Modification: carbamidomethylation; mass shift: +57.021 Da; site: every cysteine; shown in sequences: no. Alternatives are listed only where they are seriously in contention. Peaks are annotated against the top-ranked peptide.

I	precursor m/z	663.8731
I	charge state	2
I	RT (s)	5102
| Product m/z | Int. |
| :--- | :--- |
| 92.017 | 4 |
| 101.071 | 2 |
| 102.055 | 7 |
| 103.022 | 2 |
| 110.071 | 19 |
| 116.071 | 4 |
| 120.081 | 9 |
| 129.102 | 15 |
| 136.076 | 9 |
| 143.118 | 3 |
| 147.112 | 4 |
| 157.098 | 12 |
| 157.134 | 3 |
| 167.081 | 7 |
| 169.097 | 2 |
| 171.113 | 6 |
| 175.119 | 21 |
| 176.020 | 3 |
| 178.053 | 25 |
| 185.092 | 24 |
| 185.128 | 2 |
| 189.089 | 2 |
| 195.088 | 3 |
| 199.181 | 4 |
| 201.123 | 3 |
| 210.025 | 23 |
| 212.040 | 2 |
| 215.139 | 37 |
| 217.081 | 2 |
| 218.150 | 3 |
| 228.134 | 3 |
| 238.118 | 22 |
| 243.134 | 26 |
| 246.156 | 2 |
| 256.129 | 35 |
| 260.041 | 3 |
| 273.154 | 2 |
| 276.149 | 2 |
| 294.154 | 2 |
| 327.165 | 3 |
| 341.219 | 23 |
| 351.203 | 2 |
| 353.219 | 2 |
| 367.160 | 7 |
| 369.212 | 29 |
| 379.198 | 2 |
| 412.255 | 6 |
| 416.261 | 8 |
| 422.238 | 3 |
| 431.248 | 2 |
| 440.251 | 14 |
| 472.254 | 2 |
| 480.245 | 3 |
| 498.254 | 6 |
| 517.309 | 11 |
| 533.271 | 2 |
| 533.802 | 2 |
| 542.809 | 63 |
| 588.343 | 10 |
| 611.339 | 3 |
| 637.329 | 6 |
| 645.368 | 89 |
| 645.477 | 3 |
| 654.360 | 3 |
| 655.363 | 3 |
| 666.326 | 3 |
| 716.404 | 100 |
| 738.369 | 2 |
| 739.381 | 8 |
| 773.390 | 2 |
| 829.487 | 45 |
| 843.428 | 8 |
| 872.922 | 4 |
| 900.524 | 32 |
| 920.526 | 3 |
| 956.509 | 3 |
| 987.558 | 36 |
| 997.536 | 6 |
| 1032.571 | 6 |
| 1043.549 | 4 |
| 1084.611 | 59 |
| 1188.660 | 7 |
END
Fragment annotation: 175.119 y1 +R; 246.156 y2 +A; 416.261 y4 +GI; 517.309 y5 +T; 588.343 y6 +A; 645.368 y7 +G; 716.404 y8 +A; 829.487 y9 +L; 900.524 y10 +A; 987.558 y11 +S; 1084.611 y12 +P; 542.809 y12++; 243.134 b2 +LE; 498.254 b5 +PSA; 611.339 b6 +L; 533.802 y12-H2O++; 480.245 b5-H2O; 215.139 a2; 655.363 precursor-NH3++; 143.118 GI-CO internal; 157.098 PS-CO internal; 157.134 AL-CO internal; 167.081 PS-H2O internal; 171.113 GI internal; 185.092 PS internal; 185.128 AL internal; 238.118 PSA-H2O internal; 256.129 PSA internal; 369.212 PSAL internal; 440.251 PSALA internal; 102.055 immonium E
Peptide: LEPSALAGATGIAR
Estimated probability: 99%
Other candidates: none
Mods: none | Theoretical neutral mass: 1325.7303 Da | Mass error: +1.0 ppm | Share of listed intensity explained: 72% | Bond coverage: 11 of 13 | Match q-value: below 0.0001 | Source protein: Probable D-serine dehydratase (dsdA, Q9HYN9) | Protein's organism: Pseudomonas aeruginosa | Measured neutral mass: 1325.732 Da | Order not shown by the fragments: L1-E2, G11-I12

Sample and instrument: Biological source: Pseudomonas aeruginosa PAO1. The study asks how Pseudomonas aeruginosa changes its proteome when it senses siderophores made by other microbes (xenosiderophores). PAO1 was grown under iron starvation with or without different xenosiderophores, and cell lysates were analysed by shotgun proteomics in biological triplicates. Cells lysed by sonication; protein precipitated with ammonium acetate in methanol, reduced, alkylated and digested with trypsin; nanoLC-MS/MS on an EASY-nLC 1000 with a Q Exactive Plus, label-free shotgun proteomics. Proteolytic enzyme: trypsin.